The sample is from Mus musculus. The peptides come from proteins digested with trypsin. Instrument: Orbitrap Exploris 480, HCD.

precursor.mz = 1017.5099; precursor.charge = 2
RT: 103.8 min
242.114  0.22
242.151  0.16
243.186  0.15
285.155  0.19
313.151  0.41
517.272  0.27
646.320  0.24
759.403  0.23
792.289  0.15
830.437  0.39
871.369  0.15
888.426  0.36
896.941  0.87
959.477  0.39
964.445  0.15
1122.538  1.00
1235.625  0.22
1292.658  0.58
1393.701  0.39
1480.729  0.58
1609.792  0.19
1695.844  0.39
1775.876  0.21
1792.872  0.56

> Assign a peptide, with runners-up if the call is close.
AAVPSGASTGIYEALELRDN
Conf.: 0.99

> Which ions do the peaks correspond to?
* 517.272 = y4+
* 646.320 = y5+ +E
* 759.403 = y6+ +L
* 830.437 = y7+ +A
* 959.477 = y8+ +E
* 1122.538 = y9+ +Y
* 1235.625 = y10+ +I
* 1292.658 = y11+ +G
* 1393.701 = y12+ +T
* 1480.729 = y13+ +S
* 1695.844 = y16+ +SGA
* 1792.872 = y17+ +P
* 896.941 = y17++
* 242.151 = b3+ +AAV
* 1775.876 = y17-NH3+
* 888.426 = y17-NH3++
* 242.114 = PSG internal
* 313.151 = PSGA internal

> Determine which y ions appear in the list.
y4, y5, y6, y7, y8, y9, y10, y11, y12, y13, y16 and y17.

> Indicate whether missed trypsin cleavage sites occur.
Cleavage was missed after R18, for a total of 1.

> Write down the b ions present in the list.
b3.